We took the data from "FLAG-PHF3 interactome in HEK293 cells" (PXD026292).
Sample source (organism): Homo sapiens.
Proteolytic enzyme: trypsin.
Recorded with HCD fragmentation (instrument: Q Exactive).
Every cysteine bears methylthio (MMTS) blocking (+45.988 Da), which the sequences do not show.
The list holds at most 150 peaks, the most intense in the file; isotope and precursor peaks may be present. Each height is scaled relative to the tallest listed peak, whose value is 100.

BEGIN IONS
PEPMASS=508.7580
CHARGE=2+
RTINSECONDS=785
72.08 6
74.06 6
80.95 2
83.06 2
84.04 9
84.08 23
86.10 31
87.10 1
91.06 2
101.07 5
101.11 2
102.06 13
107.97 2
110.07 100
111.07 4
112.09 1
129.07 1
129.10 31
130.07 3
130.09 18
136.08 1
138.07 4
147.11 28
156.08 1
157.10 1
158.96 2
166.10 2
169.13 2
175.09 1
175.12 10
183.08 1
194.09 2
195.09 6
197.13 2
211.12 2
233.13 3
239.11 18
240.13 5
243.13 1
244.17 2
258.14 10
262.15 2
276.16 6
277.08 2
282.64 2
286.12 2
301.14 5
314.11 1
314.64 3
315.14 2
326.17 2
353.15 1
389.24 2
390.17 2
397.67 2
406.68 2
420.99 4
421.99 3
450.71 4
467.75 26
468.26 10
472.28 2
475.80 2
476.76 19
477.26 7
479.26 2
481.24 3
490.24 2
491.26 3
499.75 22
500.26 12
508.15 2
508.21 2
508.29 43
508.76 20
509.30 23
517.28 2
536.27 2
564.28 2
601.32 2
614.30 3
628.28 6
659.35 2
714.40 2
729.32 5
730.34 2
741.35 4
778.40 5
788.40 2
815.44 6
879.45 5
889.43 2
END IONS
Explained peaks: 147.11 y1 +K; 276.16 y2 +E; 389.24 y3 +I; 536.27 y4 +M(ox); 778.40 y6 +IE; 879.45 y7 +T; 239.11 b2 +HT; 481.24 b4 +IE; 628.28 b5 +M(ox); 314.64 b5++; 741.35 b6 +I; 129.10 y1-H2O; 130.09 y1-NH3; 258.14 y2-H2O; 472.28 y4-CH4SO; 601.32 y5-CH4SO; 714.40 y6-CH4SO; 564.28 b5-CH4SO; 211.12 a2; 476.76 precursor-CH4SO++; 499.75 precursor-H2O++; 508.76 precursor++; 243.13 IE internal; 277.08 EM(ox) internal; 390.17 IEM(ox) internal; 74.06 immonium T; 84.04 immonium E-H2O; 84.08 immonium K-NH3; 86.10 immonium L/I; 101.11 immonium K; 102.06 immonium E; 110.07 immonium H; 87.10 immonium L/I isotope; 111.07 immonium H isotope; 315.14 b5++ isotope; 500.26 precursor-H2O++ isotope
Proposed sequence: HTIEM(ox)IEK
Match confidence: 99%
Formula: C43H73N11O15S
Share of listed intensity explained: 63%
Bonds covered: 6 of 7
From protein: PHD finger protein 3 (PHF3, Q92576)
Position in protein: 1033-1040
Order not fixed by the main ion series: I3-E4